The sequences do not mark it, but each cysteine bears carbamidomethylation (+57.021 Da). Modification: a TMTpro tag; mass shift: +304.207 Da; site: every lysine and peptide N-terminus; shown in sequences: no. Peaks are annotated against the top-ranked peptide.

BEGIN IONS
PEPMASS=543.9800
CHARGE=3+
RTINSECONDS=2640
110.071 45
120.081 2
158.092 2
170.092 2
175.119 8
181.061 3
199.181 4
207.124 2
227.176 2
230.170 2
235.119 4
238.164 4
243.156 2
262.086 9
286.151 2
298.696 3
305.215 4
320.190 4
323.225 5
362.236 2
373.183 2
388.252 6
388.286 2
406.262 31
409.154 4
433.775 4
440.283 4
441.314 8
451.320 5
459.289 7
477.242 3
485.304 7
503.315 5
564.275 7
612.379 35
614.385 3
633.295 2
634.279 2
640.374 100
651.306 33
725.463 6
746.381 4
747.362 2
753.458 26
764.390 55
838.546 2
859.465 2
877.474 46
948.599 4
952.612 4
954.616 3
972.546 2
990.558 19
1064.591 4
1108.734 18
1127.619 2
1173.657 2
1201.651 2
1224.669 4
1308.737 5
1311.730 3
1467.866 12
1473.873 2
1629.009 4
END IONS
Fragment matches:
ion	m/z
y1 +R	175.119
y4 +SSQ	477.242
y5 +S	564.275
y6 +S	651.306
y7 +L	764.390
y8 +I	877.474
y9 +L	990.558
y10 +H	1127.619
y11 +P	1224.669
b1 +T	406.262
b2 +P	503.315
b3 +H	640.374
b4 +L	753.458
b5²⁺ +I	433.775
y1-NH3	158.092
y2-NH3	286.151
y3-NH3	373.183
y6-H2O	633.295
y6-NH3	634.279
y7-H2O	746.381
y7-NH3	747.362
y8-H2O	859.465
y9-H2O	972.546
b2-H2O	485.304
a3	612.379
a4	725.463
LI-CO internal	199.181
PH-CO internal	207.124
LI internal	227.176
PH internal	235.119
Imm-H	110.071
cleaved tag	305.215
Candidate: TPHLILSSSSQR, probability 0.99
Chemical formula: C64[13C]7H121N19[15N]2O22
Mass error: +0.7 ppm
Matched intensity: 77%
Backbone bonds with an ion: 9 of 11
Protein: Leucine-rich glioma-inactivated protein 1 (Lgi1, Q8K4Y5)
Protein's organism: Rattus norvegicus
Residues whose order the peaks leave open: S9-Q11

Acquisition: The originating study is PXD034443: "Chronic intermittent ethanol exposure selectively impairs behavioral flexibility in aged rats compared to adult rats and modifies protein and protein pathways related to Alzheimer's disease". The sample is from Rattus norvegicus. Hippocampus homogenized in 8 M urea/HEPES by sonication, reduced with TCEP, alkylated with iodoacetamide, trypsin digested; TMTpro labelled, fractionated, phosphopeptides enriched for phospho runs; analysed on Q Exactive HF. Sample conditions: material: hippocampus; time: young adult (8 weeks old at start); tmt mix: ethanol gavage and water gavage rats; fraction: 11. The digestion used trypsin. The instrument in this experiment was Q Exactive HF.